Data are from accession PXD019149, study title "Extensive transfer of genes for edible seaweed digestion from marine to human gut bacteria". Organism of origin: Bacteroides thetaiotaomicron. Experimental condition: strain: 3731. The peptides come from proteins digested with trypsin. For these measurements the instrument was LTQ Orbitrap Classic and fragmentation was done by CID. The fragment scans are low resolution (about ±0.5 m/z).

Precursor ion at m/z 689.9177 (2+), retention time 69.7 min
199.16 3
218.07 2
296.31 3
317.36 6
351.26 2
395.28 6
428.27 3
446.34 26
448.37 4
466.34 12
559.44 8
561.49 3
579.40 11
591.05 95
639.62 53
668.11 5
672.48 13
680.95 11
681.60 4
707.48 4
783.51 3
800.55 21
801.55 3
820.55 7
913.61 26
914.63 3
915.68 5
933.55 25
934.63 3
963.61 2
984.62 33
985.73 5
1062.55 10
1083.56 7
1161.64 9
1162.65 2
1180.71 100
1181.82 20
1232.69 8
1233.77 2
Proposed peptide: TPPVAIQLLEVAK
Estimated probability: 0.99
PTMs: none
Elemental formula: C64H111N15O18
Theoretical neutral mass: 1377.8232 Da
Precursor error: -1.7 ppm
Backbone bonds with an ion: 12 of 12
Protein match: Large ribosomal subunit protein uL11 (rplK, Q8A465)
Protein positions: 72-84
Protein's organism: Bacteroides thetaiotaomicron
Observed mass: 1377.821 Da
Order taken from the database: none
Fragment ions:
y(11): 1180.71
y(11)^2+: 591.05
y(12)^2+: 639.62
y(9): 984.62
y(8): 913.61
y(4): 446.34
b(9): 933.55
y(7): 800.55
y(11) iso1: 1181.82
y(6): 672.48
b(5): 466.34
b(6): 579.40
p-H2O^2+: 680.95
b(10): 1062.55
b(11): 1161.64
b(12): 1232.69
y(5): 559.44
b(8): 820.55
y(3): 317.36
b(4): 395.28
b(9)-H2O: 915.68
y(9) iso1: 985.73
b(7): 707.48
b(9) iso1: 934.63
b(6)-H2O: 561.49
y(8) iso1: 914.63
y(7)-NH3: 783.51
y(4)-H2O: 428.27
y(7) iso1: 801.55
b(3): 296.31
b(2): 199.16
y(2): 218.07
b(12) iso1: 1233.77
b(11) iso1: 1162.65